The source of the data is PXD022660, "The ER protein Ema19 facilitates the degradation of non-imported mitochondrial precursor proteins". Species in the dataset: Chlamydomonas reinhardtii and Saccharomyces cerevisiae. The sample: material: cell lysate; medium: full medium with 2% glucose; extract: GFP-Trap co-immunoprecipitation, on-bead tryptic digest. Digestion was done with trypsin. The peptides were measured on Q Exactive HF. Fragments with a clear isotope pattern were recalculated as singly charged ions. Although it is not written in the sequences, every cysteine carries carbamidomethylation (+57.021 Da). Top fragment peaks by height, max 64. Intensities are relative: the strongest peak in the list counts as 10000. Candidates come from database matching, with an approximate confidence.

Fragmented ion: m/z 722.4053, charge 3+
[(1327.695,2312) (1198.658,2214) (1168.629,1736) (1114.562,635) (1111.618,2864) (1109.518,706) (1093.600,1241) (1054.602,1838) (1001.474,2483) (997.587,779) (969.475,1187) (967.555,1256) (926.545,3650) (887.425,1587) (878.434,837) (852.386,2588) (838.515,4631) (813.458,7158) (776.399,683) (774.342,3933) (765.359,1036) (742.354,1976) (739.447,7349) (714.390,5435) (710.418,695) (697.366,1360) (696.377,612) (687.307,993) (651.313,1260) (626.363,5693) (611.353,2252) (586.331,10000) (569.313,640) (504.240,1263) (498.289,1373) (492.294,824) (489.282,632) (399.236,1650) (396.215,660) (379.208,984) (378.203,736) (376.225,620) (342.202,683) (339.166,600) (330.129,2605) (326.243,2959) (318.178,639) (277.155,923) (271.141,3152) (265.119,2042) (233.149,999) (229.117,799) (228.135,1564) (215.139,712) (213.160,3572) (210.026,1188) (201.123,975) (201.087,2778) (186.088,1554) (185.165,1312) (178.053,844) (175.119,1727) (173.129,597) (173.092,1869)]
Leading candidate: AIVGKVWAAVDELVAGPIDNK
Confidence: 55%
Alternatives: n/a
Interpreted peaks: {"586.33": "y5", "714.39": "y7", "813.46": "y8", "926.55": "y9", "696.38": "y7-H2O", "697.37": "y14-H2O++", "1093.60": "b11-NH3", "228.14": "internal VAG", "342.20": "internal ELV"}